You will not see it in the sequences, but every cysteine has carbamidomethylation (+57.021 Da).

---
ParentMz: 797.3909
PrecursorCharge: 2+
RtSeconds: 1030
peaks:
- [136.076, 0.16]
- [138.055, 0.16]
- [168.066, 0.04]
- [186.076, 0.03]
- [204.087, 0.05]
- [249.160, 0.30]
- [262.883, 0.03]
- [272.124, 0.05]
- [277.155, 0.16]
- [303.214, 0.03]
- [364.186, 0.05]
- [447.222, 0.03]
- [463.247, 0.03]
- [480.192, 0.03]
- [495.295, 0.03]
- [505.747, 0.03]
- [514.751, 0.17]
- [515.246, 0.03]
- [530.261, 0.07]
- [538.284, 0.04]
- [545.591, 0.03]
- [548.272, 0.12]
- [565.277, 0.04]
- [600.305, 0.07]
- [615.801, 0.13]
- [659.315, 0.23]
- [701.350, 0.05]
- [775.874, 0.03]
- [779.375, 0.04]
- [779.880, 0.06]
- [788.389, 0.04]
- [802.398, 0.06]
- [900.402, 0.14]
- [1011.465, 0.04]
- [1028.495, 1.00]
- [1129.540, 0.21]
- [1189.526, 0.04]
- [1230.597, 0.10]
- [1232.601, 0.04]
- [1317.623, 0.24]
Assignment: YLSTTPETTHCRK, secure
Modifications: only the fixed ones
Molecular formula: C67H108N20O23S
Calculated monoisotopic mass: 1592.7617 Da
Mass error: +3.5 ppm
Intensity explained: 78%
Bonds covered: 9 of 12
Organism: Homo sapiens
Observed mass: 1592.767 Da
Peak assignments:
303.214,y2
463.247,y3
600.305,y4
701.350,y5
802.398,y6
1028.495,y8
514.751,y8^2+
1129.540,y9
565.277,y9^2+
1230.597,y10
615.801,y10^2+
1317.623,y11
659.315,y11^2+
277.155,b2
364.186,b3
1011.465,y8-NH3
505.747,y8-H2O^2+
447.222,b4-H2O
548.272,b5-H2O
249.160,a2
788.389,p-H2O^2+
136.076,imm Y

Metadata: Organism: Homo sapiens. Protein cleavage by trypsin. Fragmented using HCD.